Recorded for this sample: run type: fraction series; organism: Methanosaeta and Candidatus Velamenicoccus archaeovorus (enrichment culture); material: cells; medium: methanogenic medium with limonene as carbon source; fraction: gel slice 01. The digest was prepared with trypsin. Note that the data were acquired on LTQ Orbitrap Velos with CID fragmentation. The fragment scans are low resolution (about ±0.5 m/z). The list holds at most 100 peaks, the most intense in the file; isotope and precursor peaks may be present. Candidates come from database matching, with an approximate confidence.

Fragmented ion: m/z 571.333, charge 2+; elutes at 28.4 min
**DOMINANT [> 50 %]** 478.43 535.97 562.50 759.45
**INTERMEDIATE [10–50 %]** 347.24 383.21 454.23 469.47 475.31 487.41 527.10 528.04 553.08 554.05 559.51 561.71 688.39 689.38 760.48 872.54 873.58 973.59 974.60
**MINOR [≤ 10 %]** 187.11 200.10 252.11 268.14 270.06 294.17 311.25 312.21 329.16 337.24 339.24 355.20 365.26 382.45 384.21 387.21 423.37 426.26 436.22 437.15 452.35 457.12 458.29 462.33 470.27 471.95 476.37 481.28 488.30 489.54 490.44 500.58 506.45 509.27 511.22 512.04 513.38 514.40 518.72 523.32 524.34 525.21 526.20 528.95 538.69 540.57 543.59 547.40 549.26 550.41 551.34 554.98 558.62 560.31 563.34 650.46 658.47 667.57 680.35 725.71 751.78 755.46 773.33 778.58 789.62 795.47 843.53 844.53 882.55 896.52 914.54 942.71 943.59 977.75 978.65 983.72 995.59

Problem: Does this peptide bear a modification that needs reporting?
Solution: None to report.

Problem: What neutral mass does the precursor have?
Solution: The calculation (m/z − 1.00728) × 2 returns 1140.651 Da.

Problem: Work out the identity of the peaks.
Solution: 347.24 (y3) | 475.31 (y4) | 688.39 (y6) | 759.45 (y7) | 872.54 (y8) | 973.59 (y9) | 487.41 (y9²⁺) | 535.97 (y10²⁺) | 270.06 (b3) | 383.21 (b4) | 454.23 (b5) | 795.47 (b8) | 896.52 (b9) | 995.59 (b10) | 458.29 (y4-NH3) | 478.43 (y9-H2O²⁺) | 252.11 (b3-H2O) | 365.26 (b4-H2O) | 436.22 (b5-H2O) | 550.41 (b6-H2O) | 551.34 (b6-NH3) | 650.46 (b7-NH3) | 355.20 (a4) | 562.50 (precursor-H2O²⁺) | 384.21 (b4 13C) | 476.37 (y4 13C) | 689.38 (y6 13C) | 760.48 (y7 13C) | 873.58 (y8 13C) | 974.60 (y9 13C)

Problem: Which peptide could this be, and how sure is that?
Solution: APTLANVQTVK - 99%

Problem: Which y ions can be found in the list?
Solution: y3, y4, y6, y7, y8, y9 and y10.